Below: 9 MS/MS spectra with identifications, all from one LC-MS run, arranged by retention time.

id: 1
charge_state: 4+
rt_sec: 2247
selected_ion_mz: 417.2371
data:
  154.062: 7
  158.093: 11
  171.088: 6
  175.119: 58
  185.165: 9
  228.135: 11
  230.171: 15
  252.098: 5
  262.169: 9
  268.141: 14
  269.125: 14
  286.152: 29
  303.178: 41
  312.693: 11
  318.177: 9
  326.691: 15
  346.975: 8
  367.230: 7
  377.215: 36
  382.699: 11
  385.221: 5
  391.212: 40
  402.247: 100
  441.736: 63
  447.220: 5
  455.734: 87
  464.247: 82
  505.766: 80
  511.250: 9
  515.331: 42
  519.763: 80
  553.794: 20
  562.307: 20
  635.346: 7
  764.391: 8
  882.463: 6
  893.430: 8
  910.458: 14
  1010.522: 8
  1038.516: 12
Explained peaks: {"y1-NH3": 158.09, "y1": 175.12, "int(VQ)": 228.14, "whole tag": 230.17, "b2^2+": 262.17, "y2-NH3": 286.15, "y2": 303.18, "b3-NH3^2+": 318.18, "b3^2+": 326.69, "b1": 367.23, "b4-NH3^2+": 382.70, "y3-NH3": 385.22, "b4^2+": 391.21, "y3": 402.25, "b5-NH3^2+": 447.22, "b5^2+": 455.73, "b6-NH3^2+": 511.25, "y4": 515.33, "b6^2+": 519.76, "b3-NH3": 635.35, "b4-NH3": 764.39, "a5": 882.46, "b5-NH3": 893.43, "b5": 910.46, "a6": 1010.52, "b6": 1038.52}
Leading candidate: (tmt)-HREEEQLLVQR
Reliability: near certain

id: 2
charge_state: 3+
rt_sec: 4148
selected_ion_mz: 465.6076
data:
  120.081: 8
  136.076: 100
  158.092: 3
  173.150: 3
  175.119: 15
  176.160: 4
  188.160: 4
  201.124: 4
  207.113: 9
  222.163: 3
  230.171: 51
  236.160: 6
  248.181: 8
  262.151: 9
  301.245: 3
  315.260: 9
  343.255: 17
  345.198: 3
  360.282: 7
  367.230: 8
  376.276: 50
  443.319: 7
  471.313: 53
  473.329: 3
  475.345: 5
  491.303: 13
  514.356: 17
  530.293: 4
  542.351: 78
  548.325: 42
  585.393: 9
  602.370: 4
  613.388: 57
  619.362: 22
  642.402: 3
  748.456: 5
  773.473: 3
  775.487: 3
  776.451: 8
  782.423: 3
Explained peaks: {"Y immonium": 136.08, "whole tag": 230.17, "a1": 315.26, "b1": 343.26, "y1": 376.28, "a2": 443.32, "b2": 471.31, "y2": 491.30, "a3": 514.36, "b3": 542.35, "y3": 548.33, "a4": 585.39, "b4": 613.39, "y4": 619.36, "a5": 748.46, "b5": 776.45, "y5": 782.42}
Leading candidate: (tmt)-LQAAYAGDK(tmt)
Reliability: near certain

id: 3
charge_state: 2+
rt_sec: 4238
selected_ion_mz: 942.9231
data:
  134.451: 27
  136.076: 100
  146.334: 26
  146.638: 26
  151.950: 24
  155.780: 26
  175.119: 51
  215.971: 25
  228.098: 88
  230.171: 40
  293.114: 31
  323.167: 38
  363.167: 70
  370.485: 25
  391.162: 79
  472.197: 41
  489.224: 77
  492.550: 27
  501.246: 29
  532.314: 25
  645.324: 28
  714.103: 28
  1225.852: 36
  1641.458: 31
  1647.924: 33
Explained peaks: {"Y immonium": 136.08, "y1": 175.12, "b2": 228.10, "int(YE)": 293.11, "a3": 363.17, "b3": 391.16, "y4-NH3": 472.20, "y4": 489.22, "y5": 645.32}
Leading candidate: (ac)-ANYEFSQVSGDRPGC(cam)R
Reliability: very likely

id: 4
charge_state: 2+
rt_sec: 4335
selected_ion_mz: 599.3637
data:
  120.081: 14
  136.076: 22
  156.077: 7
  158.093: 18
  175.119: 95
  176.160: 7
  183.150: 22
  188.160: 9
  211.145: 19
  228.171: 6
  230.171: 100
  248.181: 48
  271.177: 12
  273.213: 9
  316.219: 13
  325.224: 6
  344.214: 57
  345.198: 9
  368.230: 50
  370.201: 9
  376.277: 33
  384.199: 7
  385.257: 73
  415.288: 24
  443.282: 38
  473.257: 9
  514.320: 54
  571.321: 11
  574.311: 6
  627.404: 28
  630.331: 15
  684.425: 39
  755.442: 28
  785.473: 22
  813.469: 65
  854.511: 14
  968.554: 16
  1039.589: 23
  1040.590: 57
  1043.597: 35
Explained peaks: {"y1-NH3": 158.09, "y1": 175.12, "int(PL-CO)": 183.15, "int(PL)": 211.15, "whole tag": 230.17, "y2-NH3": 271.18, "a1": 316.22, "b1": 344.21, "y3-NH3": 368.23, "y3": 385.26, "a2": 415.29, "b2": 443.28, "b3": 514.32, "y5": 571.32, "b4": 627.40, "b5": 684.43, "y7": 755.44, "a6": 785.47, "b6": 813.47, "y8": 854.51}
Leading candidate: (tmt)-NVALGEPLR
Reliability: near certain

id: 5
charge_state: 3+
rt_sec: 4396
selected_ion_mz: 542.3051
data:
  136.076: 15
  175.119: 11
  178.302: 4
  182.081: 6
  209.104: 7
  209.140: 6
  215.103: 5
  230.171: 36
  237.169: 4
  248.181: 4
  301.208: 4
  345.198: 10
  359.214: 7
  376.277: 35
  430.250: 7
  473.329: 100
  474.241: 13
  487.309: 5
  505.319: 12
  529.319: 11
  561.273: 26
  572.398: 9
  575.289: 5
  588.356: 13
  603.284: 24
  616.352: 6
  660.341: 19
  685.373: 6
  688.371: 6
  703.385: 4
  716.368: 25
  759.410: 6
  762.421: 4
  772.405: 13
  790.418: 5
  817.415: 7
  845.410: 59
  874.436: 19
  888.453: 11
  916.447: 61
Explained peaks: {"int(AH)": 209.10, "whole tag": 230.17, "y2^2+": 237.17, "b1": 359.21, "y1": 376.28, "y2": 473.33, "b2": 474.24, "y3": 572.40, "a3": 575.29, "b3": 603.28, "a4": 688.37, "b4": 716.37, "a5": 817.42, "b5": 845.41, "a6": 888.45, "b6": 916.45}
Leading candidate: (tmt)-EDEIEAHVPK(tmt)
Reliability: near certain

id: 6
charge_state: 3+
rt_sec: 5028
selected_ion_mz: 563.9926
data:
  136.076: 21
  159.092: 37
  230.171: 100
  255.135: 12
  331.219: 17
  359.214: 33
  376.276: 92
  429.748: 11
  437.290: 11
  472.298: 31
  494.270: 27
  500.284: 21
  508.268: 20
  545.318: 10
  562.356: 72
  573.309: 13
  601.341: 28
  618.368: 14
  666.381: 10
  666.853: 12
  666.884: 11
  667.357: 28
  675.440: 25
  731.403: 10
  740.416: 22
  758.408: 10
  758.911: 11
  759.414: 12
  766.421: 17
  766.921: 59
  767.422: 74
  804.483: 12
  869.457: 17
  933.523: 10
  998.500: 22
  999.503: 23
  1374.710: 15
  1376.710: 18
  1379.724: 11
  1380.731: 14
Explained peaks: {"W immonium": 159.09, "whole tag": 230.17, "a1": 331.22, "b1": 359.21, "y1": 376.28, "b2": 472.30, "b6^2+": 508.27, "y6^2+": 545.32, "y2": 562.36, "b3": 601.34, "y8^2+": 666.38, "y8^2+ 13C": 666.88, "y3": 675.44, "b4-NH3": 740.42, "y4": 804.48, "b5-NH3": 869.46, "y5": 933.52, "b6-NH3": 998.50, "b6-NH3 13C": 999.50}
Leading candidate: (tmt)-ELEREELWK(tmt)
Reliability: near certain

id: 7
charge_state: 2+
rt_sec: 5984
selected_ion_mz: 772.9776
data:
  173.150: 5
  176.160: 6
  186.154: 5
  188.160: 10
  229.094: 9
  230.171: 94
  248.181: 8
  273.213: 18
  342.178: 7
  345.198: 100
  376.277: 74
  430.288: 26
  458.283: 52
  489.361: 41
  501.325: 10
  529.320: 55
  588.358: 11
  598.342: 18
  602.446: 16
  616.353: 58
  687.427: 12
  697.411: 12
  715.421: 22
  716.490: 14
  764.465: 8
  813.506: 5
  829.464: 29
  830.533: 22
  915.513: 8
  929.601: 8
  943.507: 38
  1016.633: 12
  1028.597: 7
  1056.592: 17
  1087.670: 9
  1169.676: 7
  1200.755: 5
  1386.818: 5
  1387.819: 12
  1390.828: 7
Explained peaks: {"int(NN)": 229.09, "whole tag": 230.17, "int(NNL)": 342.18, "b1": 345.20, "y1": 376.28, "a2": 430.29, "b2": 458.28, "y2": 489.36, "a3": 501.33, "b3": 529.32, "a4": 588.36, "b4-H2O": 598.34, "y3": 602.45, "b4": 616.35, "a5": 687.43, "b5-H2O": 697.41, "b5": 715.42, "y4": 716.49, "precursor-NH3^2+": 764.47, "y5-NH3": 813.51, "b6": 829.46, "y5": 830.53, "a7": 915.51, "y6": 929.60, "b7": 943.51, "y7": 1016.63, "a8": 1028.60, "b8": 1056.59, "y8": 1087.67, "b9": 1169.68, "y9": 1200.76}
Leading candidate: (tmt)-DLASVNNLLK(tmt)
Reliability: near certain

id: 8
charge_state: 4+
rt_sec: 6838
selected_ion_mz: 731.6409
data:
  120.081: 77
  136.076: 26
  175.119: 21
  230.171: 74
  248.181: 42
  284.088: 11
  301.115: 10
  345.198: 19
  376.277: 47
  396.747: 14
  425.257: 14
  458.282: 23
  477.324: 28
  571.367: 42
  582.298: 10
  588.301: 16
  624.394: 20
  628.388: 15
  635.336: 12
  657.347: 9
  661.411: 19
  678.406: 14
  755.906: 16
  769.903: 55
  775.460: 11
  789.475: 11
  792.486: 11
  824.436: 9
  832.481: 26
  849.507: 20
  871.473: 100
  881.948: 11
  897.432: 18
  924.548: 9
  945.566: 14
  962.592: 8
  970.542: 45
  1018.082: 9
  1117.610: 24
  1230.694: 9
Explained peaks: {"F immonium": 120.08, "Y immonium": 136.08, "whole tag": 230.17, "y1": 376.28, "y2": 477.32, "b12^3+": 588.30, "y3": 624.39, "b3": 635.34, "b8^2+": 657.35, "b10^2+": 769.90, "b12^2+": 881.95, "b5": 897.43}
Leading candidate: (tmt)-NYQFDFLRPQHSLFNYFTK(tmt)
Reliability: very likely

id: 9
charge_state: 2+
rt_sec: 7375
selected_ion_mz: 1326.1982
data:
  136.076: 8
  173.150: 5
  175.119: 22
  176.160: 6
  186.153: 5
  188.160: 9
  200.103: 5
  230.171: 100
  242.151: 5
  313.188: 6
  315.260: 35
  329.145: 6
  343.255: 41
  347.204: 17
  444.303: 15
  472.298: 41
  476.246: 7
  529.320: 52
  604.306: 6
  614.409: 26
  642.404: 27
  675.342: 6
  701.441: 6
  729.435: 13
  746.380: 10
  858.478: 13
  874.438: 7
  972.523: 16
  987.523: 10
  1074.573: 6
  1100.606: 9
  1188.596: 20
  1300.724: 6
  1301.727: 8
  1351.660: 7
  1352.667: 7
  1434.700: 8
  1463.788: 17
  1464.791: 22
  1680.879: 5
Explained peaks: {"Y immonium": 136.08, "y1": 175.12, "int(QA)": 200.10, "whole tag": 230.17, "int(LQ)": 242.15, "int(LQA)": 313.19, "a1": 315.26, "int(AQE)": 329.15, "b1": 343.26, "y3": 347.20, "a2": 444.30, "b2": 472.30, "y4": 476.25, "b3": 529.32, "y5": 604.31, "a4": 614.41, "b4": 642.40, "y6": 675.34, "a5": 701.44, "b5": 729.44, "y7": 746.38, "b6": 858.48, "y8": 874.44, "b7": 972.52, "y9": 987.52, "y10": 1100.61, "b9": 1188.60, "y12": 1300.72, "y12 13C": 1301.73, "b10": 1351.66, "b10 13C": 1352.67, "b11-H2O": 1434.70, "y13": 1463.79, "y13 13C": 1464.79}
Leading candidate: (tmt)-LEGLSENTDYTVLLQAAQEATR
Reliability: near certain

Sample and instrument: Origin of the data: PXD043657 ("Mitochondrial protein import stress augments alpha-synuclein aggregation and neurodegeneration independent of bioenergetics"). The sample was obtained from Mus musculus. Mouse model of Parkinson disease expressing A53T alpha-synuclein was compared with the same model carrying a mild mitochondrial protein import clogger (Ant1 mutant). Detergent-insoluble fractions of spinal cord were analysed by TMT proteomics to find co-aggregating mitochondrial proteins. Sample details: material: spinal cord, Triton X-100 insoluble fraction; extract: 0.5% Triton X-100 insoluble fraction. Proteins were proteolysed with trypsin. The mass spectrometer was Orbitrap Fusion Lumos.